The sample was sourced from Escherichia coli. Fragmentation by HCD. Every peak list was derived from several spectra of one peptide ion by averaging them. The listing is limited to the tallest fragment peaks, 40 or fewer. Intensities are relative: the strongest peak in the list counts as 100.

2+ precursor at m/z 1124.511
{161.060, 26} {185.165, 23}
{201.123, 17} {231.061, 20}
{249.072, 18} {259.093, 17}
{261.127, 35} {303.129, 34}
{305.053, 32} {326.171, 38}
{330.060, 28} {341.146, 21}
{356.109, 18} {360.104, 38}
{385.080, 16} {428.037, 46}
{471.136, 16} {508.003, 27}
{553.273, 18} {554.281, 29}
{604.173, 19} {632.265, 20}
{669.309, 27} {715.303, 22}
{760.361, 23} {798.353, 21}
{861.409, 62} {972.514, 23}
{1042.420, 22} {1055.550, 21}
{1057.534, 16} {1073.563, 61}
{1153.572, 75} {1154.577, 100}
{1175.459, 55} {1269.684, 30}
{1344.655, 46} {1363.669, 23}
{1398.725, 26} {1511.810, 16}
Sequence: VIKPDQYQTPVELDDEEDD (confidence 90%)
Mods: none; Formula: C96H146N22O40; Monoisotopic mass: 2247.0067 Da; Matched intensity: 40%; Backbone bonds with an ion: 6 of 18; Taxon: Escherichia coli; Residues whose order the peaks leave open: V1-Q8, P10-V11, D14-E17
What each peak is: 185.165 -> a2; 231.061 -> y2-H2O; 249.072 -> y2; 326.171 -> internal PVE; 341.146 -> internal PDQ; 360.104 -> y3-H2O; 554.281 -> internal PVELD; 604.173 -> y5-H2O; 632.265 -> internal PDQYQ; 669.309 -> internal PVELDD; 972.514 -> b8; 1055.550 -> b9-H2O; 1073.563 -> b9; 1175.459 -> y10; 1269.684 -> b11; 1398.725 -> b12; 1511.810 -> b13